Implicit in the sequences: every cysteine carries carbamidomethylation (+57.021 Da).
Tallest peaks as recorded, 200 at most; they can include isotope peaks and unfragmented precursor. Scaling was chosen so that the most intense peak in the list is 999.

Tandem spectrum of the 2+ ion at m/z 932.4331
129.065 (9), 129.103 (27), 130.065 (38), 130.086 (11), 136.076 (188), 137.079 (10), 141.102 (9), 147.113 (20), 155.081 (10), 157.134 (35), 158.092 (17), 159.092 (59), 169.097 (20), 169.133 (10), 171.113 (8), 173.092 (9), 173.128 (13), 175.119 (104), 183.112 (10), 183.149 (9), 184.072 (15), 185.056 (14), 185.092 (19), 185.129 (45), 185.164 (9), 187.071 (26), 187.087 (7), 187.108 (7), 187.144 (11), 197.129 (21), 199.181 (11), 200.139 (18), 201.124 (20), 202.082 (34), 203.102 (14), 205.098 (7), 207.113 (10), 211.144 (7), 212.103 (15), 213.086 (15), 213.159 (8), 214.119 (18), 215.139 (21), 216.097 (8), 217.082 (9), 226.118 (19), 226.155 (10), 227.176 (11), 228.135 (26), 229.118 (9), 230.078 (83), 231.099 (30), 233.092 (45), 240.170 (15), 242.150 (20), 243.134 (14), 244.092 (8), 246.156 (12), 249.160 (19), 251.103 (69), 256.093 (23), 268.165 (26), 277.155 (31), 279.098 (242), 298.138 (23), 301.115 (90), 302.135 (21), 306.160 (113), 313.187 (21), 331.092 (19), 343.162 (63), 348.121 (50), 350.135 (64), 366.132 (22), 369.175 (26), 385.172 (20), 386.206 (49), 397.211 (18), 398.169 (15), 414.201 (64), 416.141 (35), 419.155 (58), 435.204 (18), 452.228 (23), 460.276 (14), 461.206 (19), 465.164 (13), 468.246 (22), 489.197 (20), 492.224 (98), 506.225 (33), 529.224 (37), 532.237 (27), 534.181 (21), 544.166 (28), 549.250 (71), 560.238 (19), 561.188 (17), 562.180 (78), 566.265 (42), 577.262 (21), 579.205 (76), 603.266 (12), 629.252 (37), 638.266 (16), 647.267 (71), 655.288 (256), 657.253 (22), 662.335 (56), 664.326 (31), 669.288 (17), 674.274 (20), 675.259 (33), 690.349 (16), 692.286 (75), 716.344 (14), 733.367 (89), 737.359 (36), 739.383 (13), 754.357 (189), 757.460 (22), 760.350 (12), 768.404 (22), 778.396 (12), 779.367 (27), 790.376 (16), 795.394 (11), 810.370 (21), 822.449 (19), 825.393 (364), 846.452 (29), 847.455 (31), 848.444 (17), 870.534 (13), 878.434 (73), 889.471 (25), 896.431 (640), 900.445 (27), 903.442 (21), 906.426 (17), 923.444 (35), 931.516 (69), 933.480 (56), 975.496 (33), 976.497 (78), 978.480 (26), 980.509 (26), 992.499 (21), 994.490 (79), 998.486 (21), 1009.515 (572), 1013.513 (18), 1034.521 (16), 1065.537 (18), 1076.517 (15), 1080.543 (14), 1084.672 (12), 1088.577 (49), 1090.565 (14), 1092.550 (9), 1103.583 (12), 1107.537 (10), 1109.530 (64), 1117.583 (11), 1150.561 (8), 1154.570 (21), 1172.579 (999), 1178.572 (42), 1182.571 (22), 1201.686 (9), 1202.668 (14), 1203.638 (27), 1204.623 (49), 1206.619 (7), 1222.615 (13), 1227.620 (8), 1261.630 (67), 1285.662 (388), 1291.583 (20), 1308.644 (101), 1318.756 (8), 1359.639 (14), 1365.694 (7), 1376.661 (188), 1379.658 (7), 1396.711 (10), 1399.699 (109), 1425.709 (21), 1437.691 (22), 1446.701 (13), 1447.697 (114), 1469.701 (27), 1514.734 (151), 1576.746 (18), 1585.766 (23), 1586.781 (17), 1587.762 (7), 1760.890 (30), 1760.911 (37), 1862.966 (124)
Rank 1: YDAN[Deamidated]NIYLAAVYGEMR [95%]
Elemental formula: C83H122N20O27S | Monoisotopic mass: 1862.8509 Da | Mass error: +0.4 ppm | Cleavages seen: 14 of 15 | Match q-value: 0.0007 | Protein's organism: Enterobacter cloacae
Peak labels:
imm Y 136.076
imm Y iso1 137.079
int LA-28 157.134
y1-17 158.092
int AV 171.113
y1 175.119
int LA 185.129
int DA 187.071
int NI-28 200.139
int N[Deamidated]N-28 202.082
int NI 228.135
int N[Deamidated]N 230.078
int AAV 242.150
int IY-28 249.160
a2 251.103
int IY 277.155
b2 279.098
int AN[Deamidated]N 301.115
y2 306.160
int N[Deamidated]NI 343.162
b3 350.135
int AN[Deamidated]NI 414.201
int DAN[Deamidated]N 416.141
y3 435.204
b4 465.164
y4 492.224
int N[Deamidated]NIY 506.225
b5-17 562.180
b5 579.205
y5-17 638.266
y5 655.288
b6-18 674.274
b6-17 675.259
b6 692.286
y6 754.357
y7 825.393
y8 896.431
y9 1009.515
y10-18 1154.570
y10 1172.579
y11 1285.662
y12 1399.699
y13 1514.734
y14 1585.766
y14 iso1 1586.781
y14 iso2 1587.762

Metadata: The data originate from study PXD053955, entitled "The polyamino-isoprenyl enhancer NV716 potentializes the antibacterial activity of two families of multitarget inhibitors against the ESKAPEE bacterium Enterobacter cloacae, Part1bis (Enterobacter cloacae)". Organism of origin: Enterobacter cloacae. Experimental condition: strain: ATCC 23355; material: cell lysate; extract: streptavidin enrichment of click-labelled proteins. Protease for the digest: trypsin. Measured on Q Exactive Plus. The peak lists were processed by MaxQuant, which moves fragments of known charge to their 1+ m/z.